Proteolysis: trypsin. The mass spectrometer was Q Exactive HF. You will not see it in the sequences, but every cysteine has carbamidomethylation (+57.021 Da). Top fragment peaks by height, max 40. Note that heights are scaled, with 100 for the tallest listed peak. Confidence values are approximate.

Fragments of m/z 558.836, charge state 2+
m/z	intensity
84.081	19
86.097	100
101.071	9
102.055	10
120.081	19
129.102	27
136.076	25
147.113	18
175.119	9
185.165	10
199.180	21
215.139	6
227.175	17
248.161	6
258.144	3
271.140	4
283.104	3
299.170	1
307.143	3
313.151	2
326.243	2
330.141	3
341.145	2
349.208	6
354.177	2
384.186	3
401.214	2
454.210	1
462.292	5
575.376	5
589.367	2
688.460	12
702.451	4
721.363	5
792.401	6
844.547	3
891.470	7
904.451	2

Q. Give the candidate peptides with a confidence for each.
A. ASNGVIIITTK (confident, 98%)

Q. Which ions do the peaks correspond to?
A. 147.113 (y1) | 248.161 (y2) | 349.208 (y3) | 462.292 (y4) | 575.376 (y5) | 688.460 (y6) | 844.547 (y8) | 330.141 (b4) | 129.102 (y1-H2O) | 199.180 (II-CO internal) | 215.139 (IT internal) | 227.175 (II internal) | 271.140 (NGV internal) | 326.243 (VII internal) | 84.081 (imm. K-NH3) | 86.097 (imm. L/I)

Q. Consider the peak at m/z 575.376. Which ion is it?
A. Peak m/z 575.376 -> y5: the last 5 residues (IITTK), charge 1+.

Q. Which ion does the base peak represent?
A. m/z 86.097 represents imm. L/I, namely the immonium ion of leucine or isoleucine.

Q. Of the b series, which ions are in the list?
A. b4.

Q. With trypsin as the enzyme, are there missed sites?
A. Count: 0.